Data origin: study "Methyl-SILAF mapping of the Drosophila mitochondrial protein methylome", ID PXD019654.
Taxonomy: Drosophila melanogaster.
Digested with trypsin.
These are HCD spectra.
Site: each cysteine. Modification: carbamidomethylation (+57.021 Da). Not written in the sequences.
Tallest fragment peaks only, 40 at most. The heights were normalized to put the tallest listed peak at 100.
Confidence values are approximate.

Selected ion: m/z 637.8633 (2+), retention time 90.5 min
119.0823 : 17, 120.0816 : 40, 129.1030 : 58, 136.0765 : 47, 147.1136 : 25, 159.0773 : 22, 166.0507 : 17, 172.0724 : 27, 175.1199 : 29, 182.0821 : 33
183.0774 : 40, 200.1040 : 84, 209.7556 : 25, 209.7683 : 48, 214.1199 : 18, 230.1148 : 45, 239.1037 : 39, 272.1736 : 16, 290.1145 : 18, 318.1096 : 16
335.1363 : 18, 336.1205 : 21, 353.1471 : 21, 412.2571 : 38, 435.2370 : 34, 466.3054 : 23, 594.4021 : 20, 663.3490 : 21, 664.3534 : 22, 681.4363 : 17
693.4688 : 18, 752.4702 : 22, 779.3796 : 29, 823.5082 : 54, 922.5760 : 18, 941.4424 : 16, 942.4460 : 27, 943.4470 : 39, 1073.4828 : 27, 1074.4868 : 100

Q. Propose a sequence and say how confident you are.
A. TQKPIIAAVNGY
Est. probability: 99%
Other possibilities: nothing close

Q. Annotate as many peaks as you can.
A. 136.0765 [immonium Y], 182.0821 [y(1)], 230.1148 [b(2)], 239.1037 [y(2)], 335.1363 [y(3)-H2O], 336.1205 [y(3)-NH3], 353.1471 [y(3)], 412.2571 [b(8)++], 466.3054 [internal PIIAA], 681.4363 [b(6)], 752.4702 [b(7)], 823.5082 [b(8)], 922.5760 [b(9)]